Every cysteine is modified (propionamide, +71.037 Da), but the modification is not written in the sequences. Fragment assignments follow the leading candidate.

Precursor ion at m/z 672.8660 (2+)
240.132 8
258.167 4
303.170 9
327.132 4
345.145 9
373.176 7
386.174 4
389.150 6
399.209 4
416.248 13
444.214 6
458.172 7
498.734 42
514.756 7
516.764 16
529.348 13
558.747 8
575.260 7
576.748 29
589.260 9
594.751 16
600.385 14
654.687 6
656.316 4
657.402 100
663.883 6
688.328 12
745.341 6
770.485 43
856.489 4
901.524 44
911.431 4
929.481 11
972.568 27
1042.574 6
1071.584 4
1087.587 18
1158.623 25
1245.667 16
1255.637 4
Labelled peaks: 529.348 y5; 600.385 y6; 657.402 y7; 770.485 y8; 901.524 y9; 972.568 y10; 1087.587 y11; 1158.623 y12; 1245.667 y13; 373.176 b4; 444.214 b5; 575.260 b6; 688.328 b7; 745.341 b8; 929.481 b10; 1042.574 b11; 240.132 b3-H2O; 389.150 internal ADAM
ID: VSADAMLGALLGAR
How sure: 0.99
Modifications: none; Elemental formula: C57H101N17O18S; Matched intensity: 63%; Bonds covered: 11 of 13; Protein match: Troponin I4b, tandem duplicate 2 (A0A8C4IJI6); Residues: 120-133; Neutral mass: 1343.717 Da; Stretches of unproven order: G12-R14

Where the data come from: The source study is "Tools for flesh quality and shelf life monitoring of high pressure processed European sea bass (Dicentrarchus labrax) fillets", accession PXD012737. Taxonomy: Dicentrarchus labrax. The proteins had been digested by trypsin. These spectra were measured on TripleTOF 5600.